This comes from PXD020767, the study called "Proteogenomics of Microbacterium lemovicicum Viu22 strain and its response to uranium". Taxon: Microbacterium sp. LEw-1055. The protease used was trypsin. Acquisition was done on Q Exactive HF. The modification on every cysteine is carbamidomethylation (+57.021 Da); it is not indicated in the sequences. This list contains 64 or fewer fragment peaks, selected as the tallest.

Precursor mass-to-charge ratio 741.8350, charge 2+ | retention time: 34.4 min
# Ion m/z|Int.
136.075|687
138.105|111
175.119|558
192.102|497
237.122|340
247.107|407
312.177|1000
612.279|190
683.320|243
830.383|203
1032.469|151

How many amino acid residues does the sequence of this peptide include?
It has 13 residues.

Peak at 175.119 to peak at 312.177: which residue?
The difference is 137.058, which corresponds to histidine (H), residue mass 137.059.

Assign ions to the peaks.
136.075 = Y immonium | 175.119 = y1 | 237.122 = a2 | 247.107 = b2-H2O | 312.177 = y2 | 612.279 = y5 | 683.320 = y6 | 830.383 = y7 | 1032.469 = y9

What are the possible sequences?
{"YTADTTFAANDHR": "99%"}

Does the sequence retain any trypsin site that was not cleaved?
None.

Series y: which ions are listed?
y1, y2, y5, y6, y7 and y9.

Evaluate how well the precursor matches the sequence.
Taking 741.8340 as the calculated m/z, the error equals +1.3 ppm.